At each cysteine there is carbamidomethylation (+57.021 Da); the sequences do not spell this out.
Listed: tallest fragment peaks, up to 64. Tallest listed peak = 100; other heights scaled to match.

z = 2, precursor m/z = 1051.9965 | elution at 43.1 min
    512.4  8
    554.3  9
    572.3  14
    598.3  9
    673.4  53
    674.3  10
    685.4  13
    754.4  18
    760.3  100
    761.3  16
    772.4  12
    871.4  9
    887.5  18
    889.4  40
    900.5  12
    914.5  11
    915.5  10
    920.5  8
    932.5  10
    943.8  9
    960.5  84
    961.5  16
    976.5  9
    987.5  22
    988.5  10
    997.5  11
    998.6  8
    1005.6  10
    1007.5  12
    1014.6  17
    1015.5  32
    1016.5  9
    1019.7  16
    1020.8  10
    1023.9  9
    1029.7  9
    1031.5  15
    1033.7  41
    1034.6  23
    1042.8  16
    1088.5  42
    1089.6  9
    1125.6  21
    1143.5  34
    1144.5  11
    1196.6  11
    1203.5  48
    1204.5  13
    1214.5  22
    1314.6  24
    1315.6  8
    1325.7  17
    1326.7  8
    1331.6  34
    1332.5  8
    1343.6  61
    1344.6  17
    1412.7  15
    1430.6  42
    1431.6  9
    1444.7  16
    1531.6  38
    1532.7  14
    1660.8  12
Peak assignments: 673.4 (y6); 760.3 (y7); 889.4 (y8); 960.5 (y9); 1031.5 (y10); 1088.5 (y11); 1203.5 (y12); 1331.6 (y13); 1444.7 (y14); 1531.6 (y15); 1660.8 (y16); 887.5 (y17++); 572.3 (b5); 772.4 (b7); 900.5 (b8); 1015.5 (b9); 1143.5 (b11); 1214.5 (b12); 1343.6 (b13); 1430.6 (b14); 1014.6 (b19++); 871.4 (y8-H2O); 1314.6 (y13-NH3); 554.3 (b5-H2O); 754.4 (b7-H2O); 997.5 (b9-H2O); 1125.6 (b11-H2O); 1196.6 (b12-H2O); 1325.7 (b13-H2O); 1412.7 (b14-H2O); 987.5 (a9); 674.3 (y6 13C); 761.3 (y7 13C); 961.5 (y9 13C); 1016.5 (b9 13C); 1089.6 (y11 13C); 1144.5 (b11 13C); 1204.5 (y12 13C); 1315.6 (y13-NH3 13C); 1326.7 (b13-H2O 13C); 1332.5 (y13 13C); 1344.6 (b13 13C); 1431.6 (b14 13C); 1532.7 (y15 13C)
Hits:
- SEILESLQDGAAESPYSHLG, probability 99%
Theoretical neutral mass: 2101.9804 Da; Matched intensity: 81%; Peptide ends: one end was not made by the enzyme

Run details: Sample conditions: run type: standard; material: synthetic tryptic peptide pool. Acquisition: CID on Orbitrap Fusion ETD. The fragment scans are low resolution (about ±0.5 m/z). No biological sample was used; the peptides were synthesised.